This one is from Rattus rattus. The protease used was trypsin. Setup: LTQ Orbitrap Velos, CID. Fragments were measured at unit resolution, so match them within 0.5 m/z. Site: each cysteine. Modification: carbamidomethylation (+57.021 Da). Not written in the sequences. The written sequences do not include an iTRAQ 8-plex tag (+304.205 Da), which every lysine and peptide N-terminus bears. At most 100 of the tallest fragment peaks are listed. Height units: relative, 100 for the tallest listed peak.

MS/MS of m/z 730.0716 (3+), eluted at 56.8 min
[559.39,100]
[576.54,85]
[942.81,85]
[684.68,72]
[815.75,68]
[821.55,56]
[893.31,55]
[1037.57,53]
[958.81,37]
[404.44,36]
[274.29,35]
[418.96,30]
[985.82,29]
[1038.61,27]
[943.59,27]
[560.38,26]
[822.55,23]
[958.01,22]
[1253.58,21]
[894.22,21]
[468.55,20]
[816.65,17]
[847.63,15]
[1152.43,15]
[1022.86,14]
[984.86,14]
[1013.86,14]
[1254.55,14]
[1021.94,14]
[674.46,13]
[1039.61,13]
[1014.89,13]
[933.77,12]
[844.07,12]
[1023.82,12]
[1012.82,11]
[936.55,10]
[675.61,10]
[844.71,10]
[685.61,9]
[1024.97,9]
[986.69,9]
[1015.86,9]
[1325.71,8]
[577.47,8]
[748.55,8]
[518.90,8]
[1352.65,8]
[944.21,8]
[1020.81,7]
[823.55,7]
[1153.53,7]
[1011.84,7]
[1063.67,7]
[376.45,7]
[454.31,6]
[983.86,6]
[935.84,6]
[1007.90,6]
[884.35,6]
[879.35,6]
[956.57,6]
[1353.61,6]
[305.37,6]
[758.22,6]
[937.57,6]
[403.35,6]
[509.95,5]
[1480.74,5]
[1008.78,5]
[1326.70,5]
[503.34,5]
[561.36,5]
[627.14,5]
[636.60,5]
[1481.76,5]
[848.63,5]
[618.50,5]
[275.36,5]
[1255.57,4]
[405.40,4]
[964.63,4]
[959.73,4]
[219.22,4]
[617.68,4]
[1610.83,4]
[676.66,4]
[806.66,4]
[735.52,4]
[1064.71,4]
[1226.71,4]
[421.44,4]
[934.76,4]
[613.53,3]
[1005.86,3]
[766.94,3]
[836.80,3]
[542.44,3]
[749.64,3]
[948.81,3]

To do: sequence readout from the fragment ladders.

The precursor m/z of 730.0716 at charge 3+ translates to a neutral mass of 2187.193 Da.

Start at 19.018 (water plus a proton) and follow the y series from the C-terminus:
y2 274.29: +255.27 = tentatively R + V, order unknown
y3 403.35: +129.06 = E
y(n) 559.39: +156.04 = tentatively R, or G + V, order unknown
y(n) 674.46: +115.07 = D
y(n) 821.55: +147.09 = F
y(n) 936.55: +115.00 = D
y(n) 1037.57: +101.02 = T
y(n) 1152.43: +114.86 = D
y(n) 1253.58: +101.15 = T
y(n) 1352.65: +99.07 = V
Spacing between the final y ion and MH+: 835.55 = tentatively K(+304.21) + V, after taking off the terminal +304.21, order unknown

For the b series, read from the N-terminus and start from a proton (1.007):
b1 404.44: +403.43 = V with the terminal +304.21
b2 836.80: +432.36 = K(+304.21)
b3 935.84: +99.04 = V

The steps fix VKVTDTDFD[156.04 Da]E[255.27 Da], where a mass stands for residues that they leave open.

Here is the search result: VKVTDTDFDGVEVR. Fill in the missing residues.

156.04 = GV (calculated 156.090)
255.27 = VR (calculated 255.170)
The peptide's calculated mass is 2187.200 Da.

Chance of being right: 0.99
Explained peaks:
274.29 y2
376.45 a1
403.35 y3
404.44 b1
405.40 b1+i
418.96 b2²⁺
468.55 b3²⁺ or y8²⁺
518.90 b4²⁺
542.44 y5-NH3
559.39 y5
560.38 y5+i
576.54 b5²⁺ or y10²⁺
674.46 y6
684.68 b7²⁺
758.22 b8²⁺
815.75 b9²⁺
821.55 y7
822.55 y7+i
836.80 b2
844.07 b10²⁺
893.31 y13²⁺
935.84 b3
936.55 y8
937.57 y8+i
958.01 b12²⁺
1007.90 b13²⁺
1037.57 y9
1038.61 y9+i
1152.43 y10
1153.53 y10+i
1253.58 y11
1254.55 y11+i
1352.65 y12
1353.61 y12+i